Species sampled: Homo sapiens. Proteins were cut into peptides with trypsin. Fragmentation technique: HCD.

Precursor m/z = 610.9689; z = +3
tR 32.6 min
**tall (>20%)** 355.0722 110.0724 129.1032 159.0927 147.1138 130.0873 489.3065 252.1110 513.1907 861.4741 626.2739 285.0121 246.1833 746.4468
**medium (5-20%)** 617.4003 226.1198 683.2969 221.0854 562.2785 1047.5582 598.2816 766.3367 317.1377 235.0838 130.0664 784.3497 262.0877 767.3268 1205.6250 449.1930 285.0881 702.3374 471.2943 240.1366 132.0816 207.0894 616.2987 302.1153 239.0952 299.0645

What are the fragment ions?
147.11 -> y_1 +K, 246.18 -> y_2 +V, 489.31 -> y_5 +GSV, 617.40 -> y_6 +K, 746.45 -> y_7 +E, 861.47 -> y_8 +D, 1047.56 -> y_9 +W, 1205.63 -> y_11 +GT, 252.11 -> b_2 +HN, 513.19 -> b_4 +M(ox)N, 626.27 -> b_5 +I, 683.30 -> b_6 +G, 784.35 -> b_7 +T, 129.10 -> y_1-H2O, 130.09 -> y_1-NH3, 471.29 -> y_5-H2O, 235.08 -> b_2-NH3, 449.19 -> b_4-CH4SO, 562.28 -> b_5-CH4SO, 766.34 -> b_7-H2O, 767.33 -> b_7-NH3, 598.28 -> a_5, 262.09 -> internal NM(ox), 302.12 -> internal WD, 110.07 -> immonium H, 159.09 -> immonium W

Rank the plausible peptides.
HNM(ox)NIGTWDEKGSVVK
Estimated probability: 99%

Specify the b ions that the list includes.
b2, b4, b5, b6 and b7.

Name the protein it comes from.
YTH domain-containing family protein 3 (YTHDF3, Q7Z739), residues 272 to 287.

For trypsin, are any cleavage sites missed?
1 in total, after K11.